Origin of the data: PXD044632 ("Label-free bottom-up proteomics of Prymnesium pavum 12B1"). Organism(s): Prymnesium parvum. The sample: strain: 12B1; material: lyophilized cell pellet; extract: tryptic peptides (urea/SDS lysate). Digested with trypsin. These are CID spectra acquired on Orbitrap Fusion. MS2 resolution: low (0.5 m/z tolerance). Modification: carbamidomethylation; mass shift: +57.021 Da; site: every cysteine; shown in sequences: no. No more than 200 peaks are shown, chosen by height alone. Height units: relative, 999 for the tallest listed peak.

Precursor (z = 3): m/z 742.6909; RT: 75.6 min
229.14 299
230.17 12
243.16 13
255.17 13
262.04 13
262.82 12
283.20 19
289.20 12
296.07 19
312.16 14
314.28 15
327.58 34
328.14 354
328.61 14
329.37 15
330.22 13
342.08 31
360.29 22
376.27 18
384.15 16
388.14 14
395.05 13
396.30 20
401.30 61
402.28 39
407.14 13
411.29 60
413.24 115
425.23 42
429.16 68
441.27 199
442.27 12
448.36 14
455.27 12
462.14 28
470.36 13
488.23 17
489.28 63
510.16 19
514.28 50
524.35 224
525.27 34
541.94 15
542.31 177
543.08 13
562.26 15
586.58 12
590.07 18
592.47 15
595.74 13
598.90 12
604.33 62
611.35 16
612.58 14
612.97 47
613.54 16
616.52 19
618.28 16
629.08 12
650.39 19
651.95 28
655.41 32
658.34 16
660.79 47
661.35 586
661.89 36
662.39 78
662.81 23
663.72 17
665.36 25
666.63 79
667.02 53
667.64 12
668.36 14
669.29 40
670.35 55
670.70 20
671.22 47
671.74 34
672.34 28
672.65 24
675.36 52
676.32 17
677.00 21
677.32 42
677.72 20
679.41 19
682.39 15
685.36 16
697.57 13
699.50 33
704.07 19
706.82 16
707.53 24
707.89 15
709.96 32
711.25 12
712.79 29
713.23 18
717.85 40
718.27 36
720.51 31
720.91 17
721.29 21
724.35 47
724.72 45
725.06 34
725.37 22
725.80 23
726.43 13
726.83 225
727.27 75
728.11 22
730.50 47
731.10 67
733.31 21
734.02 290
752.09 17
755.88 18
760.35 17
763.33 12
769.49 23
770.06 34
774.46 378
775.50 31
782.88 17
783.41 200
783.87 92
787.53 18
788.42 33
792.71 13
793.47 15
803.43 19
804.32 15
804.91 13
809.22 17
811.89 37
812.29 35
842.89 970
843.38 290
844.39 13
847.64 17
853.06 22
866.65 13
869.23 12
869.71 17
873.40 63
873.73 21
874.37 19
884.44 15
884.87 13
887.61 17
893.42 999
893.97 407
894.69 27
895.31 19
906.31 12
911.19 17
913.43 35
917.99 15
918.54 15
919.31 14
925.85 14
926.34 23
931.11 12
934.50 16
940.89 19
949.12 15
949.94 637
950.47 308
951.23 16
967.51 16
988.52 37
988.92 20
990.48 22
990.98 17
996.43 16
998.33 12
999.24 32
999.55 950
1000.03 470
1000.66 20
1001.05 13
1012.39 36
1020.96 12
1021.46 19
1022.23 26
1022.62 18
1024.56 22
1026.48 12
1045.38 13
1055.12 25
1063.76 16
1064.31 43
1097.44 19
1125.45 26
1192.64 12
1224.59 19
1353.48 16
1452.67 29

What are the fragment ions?
229.14 (b2+), 328.14 (b3+), 413.24 (a4+), 441.27 (b4+), 442.27 (b4+ isotope), 489.28 (y4+), 524.35 (b5-H2O+), 525.27 (b5-H2O+ isotope), 542.31 (b5+), 604.33 (y5+), 661.35 (y6+), 665.36 (y12++), 677.32 (b12++), 726.83 (b13++), 774.46 (y7+), 775.50 (y7+ isotope), 783.41 (b14++), 811.89 (b15++), 842.89 (y15++), 873.40 (y8+), 893.42 (y16++), 949.94 (y17++), 988.52 (y9+), 999.55 (y18++), 1452.67 (b13+)

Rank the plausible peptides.
VEVITPEEHM(ox)GDVIGDINSR
How sure: 99%
Next best: none

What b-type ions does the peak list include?
b2, b3, b4, b5, b12, b13, b14 and b15.

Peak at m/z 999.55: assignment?
What appears at m/z 999.55 is y18++, namely the last 18 residues (VITPEEHMGDVIGDINSR), charge 2+.